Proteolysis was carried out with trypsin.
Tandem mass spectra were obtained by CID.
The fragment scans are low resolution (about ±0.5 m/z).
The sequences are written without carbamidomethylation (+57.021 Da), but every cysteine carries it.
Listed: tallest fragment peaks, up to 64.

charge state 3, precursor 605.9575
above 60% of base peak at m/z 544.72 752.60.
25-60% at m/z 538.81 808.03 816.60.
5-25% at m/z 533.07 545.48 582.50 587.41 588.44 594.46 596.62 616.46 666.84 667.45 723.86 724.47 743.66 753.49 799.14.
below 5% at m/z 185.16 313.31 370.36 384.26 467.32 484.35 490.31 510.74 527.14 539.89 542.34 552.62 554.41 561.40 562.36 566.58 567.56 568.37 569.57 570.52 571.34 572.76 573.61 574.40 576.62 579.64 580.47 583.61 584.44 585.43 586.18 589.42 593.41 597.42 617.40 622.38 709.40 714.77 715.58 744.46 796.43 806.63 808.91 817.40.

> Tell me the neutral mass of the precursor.
Subtract 1.00728 from the m/z and multiply the result by 3: 1814.851 Da.

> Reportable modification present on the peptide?
Negative.

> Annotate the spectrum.
ion	m/z
y12^2+	616.46
y13^2+	666.84
y14^2+	723.86
y15^2+	752.60
y16^2+	816.60
y16^3+	544.72
b2	185.16
b3	313.31
b5	484.35
b6	585.43
y15-H2O^2+ or y15-NH3^2+	743.66

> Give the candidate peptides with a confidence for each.
ALQGNTPNSHSSSSSSVR (near certain, 99%)

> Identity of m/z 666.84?
m/z 666.84, ion y13^2+, the last 13 residues (TPNSHSSSSSSVR), charge 2+.